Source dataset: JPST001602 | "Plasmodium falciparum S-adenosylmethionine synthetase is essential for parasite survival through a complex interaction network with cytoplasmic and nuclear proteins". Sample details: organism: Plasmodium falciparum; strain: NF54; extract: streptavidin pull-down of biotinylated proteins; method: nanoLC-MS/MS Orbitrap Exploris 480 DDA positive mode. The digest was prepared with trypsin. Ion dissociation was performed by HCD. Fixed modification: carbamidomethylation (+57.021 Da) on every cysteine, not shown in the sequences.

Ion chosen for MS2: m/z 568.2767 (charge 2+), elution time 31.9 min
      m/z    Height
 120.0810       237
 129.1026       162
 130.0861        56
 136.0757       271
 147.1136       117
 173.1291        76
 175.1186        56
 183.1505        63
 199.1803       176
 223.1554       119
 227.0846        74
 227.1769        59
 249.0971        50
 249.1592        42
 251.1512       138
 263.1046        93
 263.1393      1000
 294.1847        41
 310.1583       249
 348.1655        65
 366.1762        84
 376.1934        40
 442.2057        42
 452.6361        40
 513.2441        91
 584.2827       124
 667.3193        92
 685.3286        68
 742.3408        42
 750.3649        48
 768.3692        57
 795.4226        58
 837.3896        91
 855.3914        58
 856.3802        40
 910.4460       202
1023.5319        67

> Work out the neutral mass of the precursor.
Take the m/z, subtract 1.00728, multiply what remains by 2, and you get 1134.539 Da.

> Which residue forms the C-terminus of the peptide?
Phenylalanine, F.

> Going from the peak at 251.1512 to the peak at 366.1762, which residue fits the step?
The two peaks differ by 115.0250; this matches aspartate (D), residue mass 115.0269.

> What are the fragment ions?
ion	m/z
y2	263.1393
b2	251.1512
b3	366.1762
b4	513.2441
b5	584.2827
b6	685.3286
b3-H2O	348.1655
b6-H2O	667.3193
b7-H2O	768.3692
b8-H2O	855.3914
a2	223.1554
internal-DF	263.1046
Imm-F	120.0810

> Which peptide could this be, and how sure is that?
1. HIDFATTSPF (99%)

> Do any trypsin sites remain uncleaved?
Count: 0.

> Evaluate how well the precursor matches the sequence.
Theoretical m/z 568.2746; mass error +3.8 ppm.

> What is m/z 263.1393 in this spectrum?
m/z 263.1393 is due to y2, that is, the last 2 residues (PF), charge 1+.

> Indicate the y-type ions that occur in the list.
y2.